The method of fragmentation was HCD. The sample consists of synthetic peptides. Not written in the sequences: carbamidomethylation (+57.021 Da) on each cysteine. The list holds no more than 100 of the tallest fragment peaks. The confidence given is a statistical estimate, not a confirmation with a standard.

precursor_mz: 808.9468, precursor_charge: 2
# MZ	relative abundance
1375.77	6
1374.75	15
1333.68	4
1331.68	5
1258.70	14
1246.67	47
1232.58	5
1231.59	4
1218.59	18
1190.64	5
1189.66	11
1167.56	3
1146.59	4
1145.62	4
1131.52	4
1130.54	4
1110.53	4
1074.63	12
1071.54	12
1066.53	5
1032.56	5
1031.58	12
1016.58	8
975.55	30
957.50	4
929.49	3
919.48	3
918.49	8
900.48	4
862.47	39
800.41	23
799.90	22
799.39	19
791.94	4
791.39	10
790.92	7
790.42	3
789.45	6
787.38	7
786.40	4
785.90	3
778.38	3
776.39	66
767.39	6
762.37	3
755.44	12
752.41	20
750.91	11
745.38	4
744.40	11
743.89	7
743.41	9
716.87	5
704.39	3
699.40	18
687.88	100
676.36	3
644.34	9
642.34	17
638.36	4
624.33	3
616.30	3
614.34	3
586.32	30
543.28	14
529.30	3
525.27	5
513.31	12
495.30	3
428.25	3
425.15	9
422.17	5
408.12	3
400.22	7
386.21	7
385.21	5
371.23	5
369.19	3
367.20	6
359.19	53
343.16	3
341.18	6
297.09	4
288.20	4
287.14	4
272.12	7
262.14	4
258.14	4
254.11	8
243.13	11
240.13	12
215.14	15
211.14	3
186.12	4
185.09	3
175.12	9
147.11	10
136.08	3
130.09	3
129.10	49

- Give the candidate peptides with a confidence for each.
  IEKGDVIYIGGLPDK - confident

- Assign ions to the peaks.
  129.10 [y1-H2O+], 130.09 [y1-NH3+], 136.08 [imm. Y], 147.11 [y1+], 186.12 [int KG], 211.14 [int LP], 215.14 [a2+], 240.13 [int EK-H2O], 243.13 [b2+], 258.14 [int EK], 262.14 [y2+], 272.12 [int GDV], 341.18 [y3-H2O+], 359.19 [y3+], 371.23 [b3+], 385.21 [int GDVI], 400.22 [int KGDV], 428.25 [b4+], 525.27 [b5-H2O+], 529.30 [y5+], 543.28 [b5+], 586.32 [y6+], 624.33 [b6-H2O+], 642.34 [b6+], 687.88 [y13++], 699.40 [y7+], 743.41 [y14-H2O++], 743.89 [y14-NH3++], 744.40 [y14-NH3++ M+1], 752.41 [y14++], 755.44 [b7+], 862.47 [y8+], 900.48 [b8-H2O+], 918.49 [b8+], 975.55 [y9+], 1031.58 [b9+], 1074.63 [y10+], 1145.62 [b11+], 1189.66 [y11+], 1246.67 [y12+], 1258.70 [b12+], 1374.75 [y13+]

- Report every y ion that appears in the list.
  y1, y2, y3, y5, y6, y7, y8, y9, y10, y11, y12, y13 and y14.

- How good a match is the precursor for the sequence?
  By calculation the m/z is 808.9483, which means an error of -1.9 ppm.

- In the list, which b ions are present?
  b2, b3, b4, b5, b6, b7, b8, b9, b11 and b12.

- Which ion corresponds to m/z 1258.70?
  Ion: b12+. m/z: 1258.70. Corresponds to the first 12 residues (IEKGDVIYIGGL), charge 1+.